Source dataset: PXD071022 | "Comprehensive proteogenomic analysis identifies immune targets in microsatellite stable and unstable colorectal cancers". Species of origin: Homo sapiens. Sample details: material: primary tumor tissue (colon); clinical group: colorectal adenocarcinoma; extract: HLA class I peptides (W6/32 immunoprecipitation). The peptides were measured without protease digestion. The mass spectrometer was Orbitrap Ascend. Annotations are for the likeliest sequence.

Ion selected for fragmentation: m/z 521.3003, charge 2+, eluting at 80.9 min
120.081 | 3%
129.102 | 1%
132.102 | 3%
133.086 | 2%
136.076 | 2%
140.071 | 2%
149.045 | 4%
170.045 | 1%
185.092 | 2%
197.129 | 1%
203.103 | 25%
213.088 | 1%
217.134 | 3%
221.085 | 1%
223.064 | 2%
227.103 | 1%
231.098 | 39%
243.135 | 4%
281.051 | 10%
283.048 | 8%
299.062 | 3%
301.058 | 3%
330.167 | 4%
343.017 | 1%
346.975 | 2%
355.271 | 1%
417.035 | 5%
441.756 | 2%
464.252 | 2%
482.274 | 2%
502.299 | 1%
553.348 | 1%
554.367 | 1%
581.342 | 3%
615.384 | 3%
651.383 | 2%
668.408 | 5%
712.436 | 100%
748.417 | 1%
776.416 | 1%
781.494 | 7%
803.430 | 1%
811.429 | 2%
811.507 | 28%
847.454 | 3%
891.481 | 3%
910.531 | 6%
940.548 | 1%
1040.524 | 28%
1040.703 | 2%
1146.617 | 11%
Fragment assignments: 132.10 y_1; 197.13 internal-VP; 203.10 a_2; 213.09 b_2-H2O; 231.10 b_2; 330.17 b_3; 482.27 internal-PLRD; 502.30 y_4; 581.34 internal-PLRDV; 615.38 y_5; 712.44 y_6; 811.43 b_7; 811.51 y_7; 940.55 y_8
ID: TEVPLRDVL [almost certain, 99%]
Modified residues: none
Formula: C46H80N12O15
Precursor error: -0.5 ppm
Explained intensity: 60%
Bond coverage: 7 of 8
From protein: 1-phosphatidylinositol 4,5-bisphosphate phosphodiesterase beta-3 (PLCB3, Q01970)
Organism: Homo sapiens
Observed mass: 1040.586 Da
Stretches of unproven order: R6-D7